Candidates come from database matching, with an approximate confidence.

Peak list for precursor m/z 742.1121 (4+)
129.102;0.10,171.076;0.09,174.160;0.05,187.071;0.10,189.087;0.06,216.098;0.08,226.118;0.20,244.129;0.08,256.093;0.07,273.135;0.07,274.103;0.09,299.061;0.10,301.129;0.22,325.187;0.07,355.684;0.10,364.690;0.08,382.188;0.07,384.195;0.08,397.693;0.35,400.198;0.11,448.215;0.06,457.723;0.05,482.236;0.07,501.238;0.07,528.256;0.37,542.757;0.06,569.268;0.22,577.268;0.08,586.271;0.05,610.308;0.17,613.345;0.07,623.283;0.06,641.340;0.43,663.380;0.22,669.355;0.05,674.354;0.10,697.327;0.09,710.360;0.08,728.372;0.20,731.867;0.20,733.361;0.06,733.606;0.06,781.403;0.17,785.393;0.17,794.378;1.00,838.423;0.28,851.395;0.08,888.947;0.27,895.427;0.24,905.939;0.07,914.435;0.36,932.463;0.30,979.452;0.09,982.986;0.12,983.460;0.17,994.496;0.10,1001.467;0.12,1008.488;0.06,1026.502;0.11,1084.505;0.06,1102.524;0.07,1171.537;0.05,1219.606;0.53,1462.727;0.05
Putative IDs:
1. HYVQISGESTSTNVDKPQVTPQSGSYR, probability 0.99
Modifications: none; Chemical formula: C126H197N37O46; Mass error: -0.7 ppm; Matched intensity: 89%; Backbone bonds with an ion: 21 of 26; Measured neutral mass: 2964.419 Da
Identified fragments: 482.236 is y4, 569.268 is y5, 697.327 is y6, 794.378 is y7, 397.693 is y7^2+, 895.427 is y8, 448.215 is y8^2+, 994.496 is y9, 1219.606 is y11, 610.308 is y11^2+, 674.354 is y12^2+, 1462.727 is y13, 731.867 is y13^2+, 781.403 is y14^2+, 838.423 is y15^2+, 888.947 is y16^2+, 932.463 is y17^2+, 982.986 is y18^2+, 1026.502 is y19^2+, 301.129 is b2, 400.198 is b3, 528.256 is b4, 641.340 is b5, 728.372 is b6, 364.690 is b6^2+, 785.393 is b7, 914.435 is b8, 457.723 is b8^2+, 1001.467 is b9, 501.238 is b9^2+, 1102.524 is b10, 382.188 is b3-18, 710.360 is b6-18, 355.684 is b6-18^2+, 384.195 is b7-18^2+, 983.460 is b9-18, 1084.505 is b10-18, 542.757 is b10-18^2+, 1171.537 is b11-18, 586.271 is b11-18^2+, 273.135 is a2, 613.345 is a5, 171.076 is ST-18 internal, 187.071 is GE internal, 189.087 is ST internal, 216.098 is TN internal, 226.118 is PQ internal, 244.129 is DK internal, 256.093 is SGE-18 internal, 274.103 is SGE internal, 325.187 is PQV internal

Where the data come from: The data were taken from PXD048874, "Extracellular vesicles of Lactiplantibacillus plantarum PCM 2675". Proteins carried in extracellular vesicles of the probiotic Lactiplantibacillus plantarum PCM 2675 were identified by shotgun proteomics. Vesicles were isolated from cells grown on MRS agar, and two biological replicates were analysed; there is no comparison group in this dataset. The sample: organism: Lactiplantibacillus plantarum; strain: PCM 2675; material: extracellular vesicles; medium: MRS agar. Cleaved with trypsin. Measured on Q Exactive HF.